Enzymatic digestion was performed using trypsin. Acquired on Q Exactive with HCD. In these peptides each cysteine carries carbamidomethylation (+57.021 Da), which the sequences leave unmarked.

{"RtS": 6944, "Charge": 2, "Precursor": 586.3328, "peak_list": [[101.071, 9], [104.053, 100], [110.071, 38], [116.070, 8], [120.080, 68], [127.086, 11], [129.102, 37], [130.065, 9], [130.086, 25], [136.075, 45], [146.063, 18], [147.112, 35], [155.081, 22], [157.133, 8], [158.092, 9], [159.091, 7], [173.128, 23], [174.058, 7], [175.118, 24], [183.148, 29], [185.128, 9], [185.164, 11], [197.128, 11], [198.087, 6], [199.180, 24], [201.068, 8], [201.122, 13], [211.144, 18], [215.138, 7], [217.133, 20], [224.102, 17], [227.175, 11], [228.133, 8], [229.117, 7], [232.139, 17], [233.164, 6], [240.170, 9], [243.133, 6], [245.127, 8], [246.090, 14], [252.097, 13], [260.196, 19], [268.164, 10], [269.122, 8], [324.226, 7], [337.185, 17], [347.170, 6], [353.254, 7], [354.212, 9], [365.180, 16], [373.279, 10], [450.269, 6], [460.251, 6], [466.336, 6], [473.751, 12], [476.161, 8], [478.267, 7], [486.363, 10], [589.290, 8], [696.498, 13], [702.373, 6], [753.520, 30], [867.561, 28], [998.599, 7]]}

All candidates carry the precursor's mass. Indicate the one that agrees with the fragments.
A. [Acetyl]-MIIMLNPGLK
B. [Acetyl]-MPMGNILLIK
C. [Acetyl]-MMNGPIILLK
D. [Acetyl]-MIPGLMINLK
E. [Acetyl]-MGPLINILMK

Result: C, [Acetyl]-MMNGPIILLK. Tally of matched b and y ions: 4 for A, 6 for B, 10 for C, 4 for D and 3 for E.

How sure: firm, 99%
Fragment annotation: M immonium 104.05; y1-H2O 129.10; y1-NH3 130.09; a1 146.06; y1 147.11; b1 174.06; y2 260.20; int. GPI 268.16; int. NGP 269.12; int. PII 324.23; y3 373.28; b4 476.16; y4 486.36; y6 696.50; y7 753.52; y8 867.56; y9 998.60